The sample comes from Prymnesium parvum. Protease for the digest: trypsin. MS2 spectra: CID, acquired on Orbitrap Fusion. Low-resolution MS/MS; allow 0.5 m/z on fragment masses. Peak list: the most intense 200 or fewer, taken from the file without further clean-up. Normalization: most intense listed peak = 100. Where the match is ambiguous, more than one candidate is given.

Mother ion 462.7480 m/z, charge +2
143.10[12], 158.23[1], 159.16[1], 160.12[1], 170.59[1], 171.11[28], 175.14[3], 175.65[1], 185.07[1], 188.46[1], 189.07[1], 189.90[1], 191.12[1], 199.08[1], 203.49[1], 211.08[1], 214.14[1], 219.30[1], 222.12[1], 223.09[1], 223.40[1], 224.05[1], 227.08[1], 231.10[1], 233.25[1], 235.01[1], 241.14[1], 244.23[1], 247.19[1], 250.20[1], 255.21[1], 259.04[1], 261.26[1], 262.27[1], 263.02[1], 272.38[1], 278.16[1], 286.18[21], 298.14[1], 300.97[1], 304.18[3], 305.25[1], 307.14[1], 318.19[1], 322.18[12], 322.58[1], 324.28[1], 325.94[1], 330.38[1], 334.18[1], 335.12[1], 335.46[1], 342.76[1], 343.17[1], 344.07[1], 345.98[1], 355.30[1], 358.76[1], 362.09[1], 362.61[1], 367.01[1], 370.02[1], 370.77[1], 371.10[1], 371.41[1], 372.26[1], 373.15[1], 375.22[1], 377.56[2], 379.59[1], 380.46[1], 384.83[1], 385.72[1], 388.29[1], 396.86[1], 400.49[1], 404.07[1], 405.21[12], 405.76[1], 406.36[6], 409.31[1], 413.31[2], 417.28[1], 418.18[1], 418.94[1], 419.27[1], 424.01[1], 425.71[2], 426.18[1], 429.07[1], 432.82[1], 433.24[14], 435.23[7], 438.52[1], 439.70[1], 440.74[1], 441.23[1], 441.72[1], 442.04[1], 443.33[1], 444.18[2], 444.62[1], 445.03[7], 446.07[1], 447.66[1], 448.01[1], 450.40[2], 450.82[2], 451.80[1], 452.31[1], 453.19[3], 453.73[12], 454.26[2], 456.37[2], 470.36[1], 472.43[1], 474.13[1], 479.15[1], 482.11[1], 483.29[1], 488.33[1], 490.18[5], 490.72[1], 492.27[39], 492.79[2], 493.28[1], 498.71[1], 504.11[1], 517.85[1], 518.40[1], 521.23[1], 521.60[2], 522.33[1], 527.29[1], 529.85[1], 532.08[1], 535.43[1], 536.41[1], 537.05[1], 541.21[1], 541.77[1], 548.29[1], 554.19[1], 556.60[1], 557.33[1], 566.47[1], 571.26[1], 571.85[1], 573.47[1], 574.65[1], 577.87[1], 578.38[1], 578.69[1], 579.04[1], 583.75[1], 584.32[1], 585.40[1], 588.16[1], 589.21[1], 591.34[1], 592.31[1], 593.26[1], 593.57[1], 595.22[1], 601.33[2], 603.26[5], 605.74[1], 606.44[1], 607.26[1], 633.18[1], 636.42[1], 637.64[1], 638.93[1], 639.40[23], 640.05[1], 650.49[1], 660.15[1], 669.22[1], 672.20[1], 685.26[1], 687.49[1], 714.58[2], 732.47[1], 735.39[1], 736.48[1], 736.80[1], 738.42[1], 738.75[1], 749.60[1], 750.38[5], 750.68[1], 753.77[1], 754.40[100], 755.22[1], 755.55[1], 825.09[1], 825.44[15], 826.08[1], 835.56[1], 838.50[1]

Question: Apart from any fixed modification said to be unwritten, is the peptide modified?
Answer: No reportable modification.

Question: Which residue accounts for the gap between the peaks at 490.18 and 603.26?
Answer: Here the gap is 113.08, a match for leucine or isoleucine (L/I) with its residue mass of 113.08.

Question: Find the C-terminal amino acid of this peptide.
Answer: The residue is arginine (R).

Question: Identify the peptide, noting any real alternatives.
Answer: VADFGLFR
Probability correct: 99%

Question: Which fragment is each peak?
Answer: 175.14 y1, 322.18 y2, 435.23 y3, 492.27 y4, 639.40 y5, 754.40 y6, 825.44 y7, 171.11 b2, 286.18 b3, 433.24 b4, 490.18 b5, 603.26 b6, 750.38 b7, 304.18 y2-H2O, 143.10 a2, 405.21 a4, 453.73 precursor-H2O++, 755.22 y6 iso1

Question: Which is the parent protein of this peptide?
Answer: Protein kinase domain-containing protein (AB1Y20_014794, A0AB34ICG2), residues 239 to 246.